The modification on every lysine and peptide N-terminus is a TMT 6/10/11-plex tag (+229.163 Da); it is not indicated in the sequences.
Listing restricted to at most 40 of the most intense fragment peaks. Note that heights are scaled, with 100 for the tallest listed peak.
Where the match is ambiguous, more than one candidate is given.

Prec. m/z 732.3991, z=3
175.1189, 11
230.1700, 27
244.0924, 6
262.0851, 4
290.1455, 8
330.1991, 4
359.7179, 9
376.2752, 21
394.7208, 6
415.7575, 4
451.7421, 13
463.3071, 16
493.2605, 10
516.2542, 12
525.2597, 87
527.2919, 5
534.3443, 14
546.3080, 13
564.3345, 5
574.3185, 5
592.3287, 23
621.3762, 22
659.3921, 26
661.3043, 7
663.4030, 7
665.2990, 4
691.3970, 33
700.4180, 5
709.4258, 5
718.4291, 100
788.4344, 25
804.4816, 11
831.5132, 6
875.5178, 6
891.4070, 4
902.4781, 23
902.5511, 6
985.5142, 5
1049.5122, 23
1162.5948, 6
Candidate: TNTIENM(ox)LMALPSASK (99%)
Chemical formula: C88[13C]8H165N21[15N]2O30S2; Monoisotopic mass: 2194.1743 Da; Precursor error: +0.5 ppm; Share of listed intensity explained: 57%; From protein: IP18102p (CG17041, A2RVI0); Position in protein: 234-249; Protein's organism: Drosophila melanogaster; Neutral mass: 2194.175 Da; Order taken from the database: T1-T3
Peak annotations: 230.1700 = cleaved tag | 244.0924 = internal EN | 262.0851 = internal NM(ox) | 359.7179 = y5++ | 376.2752 = y1 | 463.3071 = y2 | 534.3443 = y3 | 546.3080 = b3 | 621.3762 = y4 | 659.3921 = b4 | 700.4180 = y5-H2O | 718.4291 = y5 | 788.4344 = b5 | 831.5132 = y6 | 902.4781 = b6 | 902.5511 = y7 | 985.5142 = b7-CH4SO | 1049.5122 = b7 | 1162.5948 = b8

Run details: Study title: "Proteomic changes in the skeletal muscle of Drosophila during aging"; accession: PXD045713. Source species: Drosophila melanogaster. Sample details: run type: fraction series; strain: w1118; material: thorax (skeletal muscle), male; mixed conditions: age 1 week and 8 weeks; fraction: 9. The proteins underwent trypsin digestion. Note that the data were acquired on Orbitrap Fusion with HCD fragmentation.